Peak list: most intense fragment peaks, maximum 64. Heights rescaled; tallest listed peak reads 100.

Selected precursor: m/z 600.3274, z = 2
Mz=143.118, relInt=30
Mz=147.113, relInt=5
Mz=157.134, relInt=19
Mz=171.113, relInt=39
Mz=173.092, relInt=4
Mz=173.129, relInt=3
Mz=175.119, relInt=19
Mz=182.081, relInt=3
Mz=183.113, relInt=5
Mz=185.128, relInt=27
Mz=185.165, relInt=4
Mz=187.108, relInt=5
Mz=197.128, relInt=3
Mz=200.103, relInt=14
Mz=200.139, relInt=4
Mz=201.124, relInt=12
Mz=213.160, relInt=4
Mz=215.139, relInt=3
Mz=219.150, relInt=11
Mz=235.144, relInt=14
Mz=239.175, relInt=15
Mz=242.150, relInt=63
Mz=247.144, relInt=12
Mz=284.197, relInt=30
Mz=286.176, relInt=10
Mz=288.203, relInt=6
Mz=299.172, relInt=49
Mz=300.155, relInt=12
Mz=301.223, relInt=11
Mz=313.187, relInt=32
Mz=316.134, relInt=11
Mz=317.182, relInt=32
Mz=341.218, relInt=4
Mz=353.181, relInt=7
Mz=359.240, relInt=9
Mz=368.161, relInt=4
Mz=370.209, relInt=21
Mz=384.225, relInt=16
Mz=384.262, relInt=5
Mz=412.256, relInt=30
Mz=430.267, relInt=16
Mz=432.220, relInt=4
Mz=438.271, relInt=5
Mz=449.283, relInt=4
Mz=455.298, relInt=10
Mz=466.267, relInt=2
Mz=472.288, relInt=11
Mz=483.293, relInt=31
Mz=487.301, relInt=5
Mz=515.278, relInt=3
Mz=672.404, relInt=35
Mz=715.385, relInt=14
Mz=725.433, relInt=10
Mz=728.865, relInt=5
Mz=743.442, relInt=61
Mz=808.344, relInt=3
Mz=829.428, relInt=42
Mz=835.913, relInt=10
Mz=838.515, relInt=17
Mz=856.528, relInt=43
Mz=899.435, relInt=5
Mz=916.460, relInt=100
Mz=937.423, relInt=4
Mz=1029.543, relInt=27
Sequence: GLLSNNNQALR
Confidence: 0.99
Formula: C49H86N18O17
Mass error: -1.3 ppm
Explained intensity: 34%
Backbone bonds with an ion: 8 of 10
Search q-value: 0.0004
Protein match: Ras GTPase-activating protein-binding protein 1 (G3bp1, P97855)
Protein positions: 96-106
Protein's organism: Mus musculus
Termini: one end was not made by the enzyme
Residues the ladder does not order: G1-L2
Ions assigned: 143.118 = a2, 171.113 = b2, 175.119 = y1, 284.197 = b3, 288.203 = y2, 313.187 = internal QAL, 359.240 = y3, 487.301 = y4, 515.278 = y9^2, 715.385 = y6, 829.428 = y7, 899.435 = y8-NH3, 916.460 = y8, 1029.543 = y9

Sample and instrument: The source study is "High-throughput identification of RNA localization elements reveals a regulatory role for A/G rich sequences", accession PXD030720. In terms of species, the sample is from Mus musculus. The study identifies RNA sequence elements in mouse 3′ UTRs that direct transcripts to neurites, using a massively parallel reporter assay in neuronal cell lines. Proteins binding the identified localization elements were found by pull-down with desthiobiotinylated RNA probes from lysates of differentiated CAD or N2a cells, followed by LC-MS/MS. The sample: material: RNA pull-down eluate from differentiated neuronal cell lysate; extract: desthiobiotinylated RNA affinity purification. Cleaved with trypsin. The measurements were made on Q Exactive HF. Charge deconvolution was applied to those fragments whose charge was readable.